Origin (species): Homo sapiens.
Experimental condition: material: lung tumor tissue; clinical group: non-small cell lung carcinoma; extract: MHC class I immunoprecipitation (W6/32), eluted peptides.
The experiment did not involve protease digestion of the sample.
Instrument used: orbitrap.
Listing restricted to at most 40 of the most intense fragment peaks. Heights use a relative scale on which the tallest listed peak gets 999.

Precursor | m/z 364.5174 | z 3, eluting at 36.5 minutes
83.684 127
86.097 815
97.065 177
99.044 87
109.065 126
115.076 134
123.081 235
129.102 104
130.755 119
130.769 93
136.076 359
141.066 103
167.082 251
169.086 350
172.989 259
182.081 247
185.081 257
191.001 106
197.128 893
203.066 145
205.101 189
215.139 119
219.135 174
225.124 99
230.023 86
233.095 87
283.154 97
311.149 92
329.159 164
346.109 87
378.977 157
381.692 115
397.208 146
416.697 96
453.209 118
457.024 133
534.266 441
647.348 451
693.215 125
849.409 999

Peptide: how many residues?
Peptide length = 9 residues.

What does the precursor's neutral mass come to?
With 1.00728 as the proton mass, (m/z − 1.00728) × 3 = 1090.530 Da.

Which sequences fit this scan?
ELSDLHSKY
Reliability: 0.99

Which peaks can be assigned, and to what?
86.097 imm(L/I), 136.076 imm(Y), 182.081 y1+, 203.066 int. SD, 215.139 a2+, 225.124 b2-H2O+, 381.692 y6++, 397.208 y3+, 416.697 y7-NH3++, 453.209 int. SDLH, 534.266 y4+, 647.348 y5+, 849.409 y7+

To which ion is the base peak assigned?
At m/z 849.409 the ion is y7+, which denotes the last 7 residues (SDLHSKY), charge 1+.

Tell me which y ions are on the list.
y1, y3, y4, y5, y6 and y7.